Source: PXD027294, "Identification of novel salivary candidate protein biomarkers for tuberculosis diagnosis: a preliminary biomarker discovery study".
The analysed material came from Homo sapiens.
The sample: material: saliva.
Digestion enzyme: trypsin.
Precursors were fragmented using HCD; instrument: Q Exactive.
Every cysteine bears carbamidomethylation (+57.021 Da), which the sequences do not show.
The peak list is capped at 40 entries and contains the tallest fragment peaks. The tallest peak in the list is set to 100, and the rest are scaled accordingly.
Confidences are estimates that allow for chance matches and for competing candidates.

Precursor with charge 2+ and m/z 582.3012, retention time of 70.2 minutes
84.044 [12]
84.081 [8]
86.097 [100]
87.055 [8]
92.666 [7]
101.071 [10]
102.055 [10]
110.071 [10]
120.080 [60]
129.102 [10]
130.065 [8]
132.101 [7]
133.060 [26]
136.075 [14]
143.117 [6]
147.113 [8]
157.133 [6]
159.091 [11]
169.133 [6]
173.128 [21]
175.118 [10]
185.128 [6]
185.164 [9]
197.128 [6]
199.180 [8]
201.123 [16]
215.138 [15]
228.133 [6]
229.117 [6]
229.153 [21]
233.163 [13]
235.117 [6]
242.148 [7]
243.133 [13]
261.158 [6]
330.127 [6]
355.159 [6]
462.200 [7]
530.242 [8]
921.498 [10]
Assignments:
84.04 imm E-18
86.10 imm L/I
87.06 imm N
101.07 imm Q
102.06 imm E
120.08 imm F
133.06 y1
157.13 AI-28 internal
173.13 a2
185.13 AI internal
201.12 b2
215.14 LE-28 internal
228.13 y2-18
229.12 y2-17
233.16 FI-28 internal
242.15 IQ internal
243.13 LE internal
261.16 FI internal
330.13 EEA internal
530.24 b5
Top candidate: SLEEAIQFIN (confidence 0.45)
Observed mass: 1162.588 Da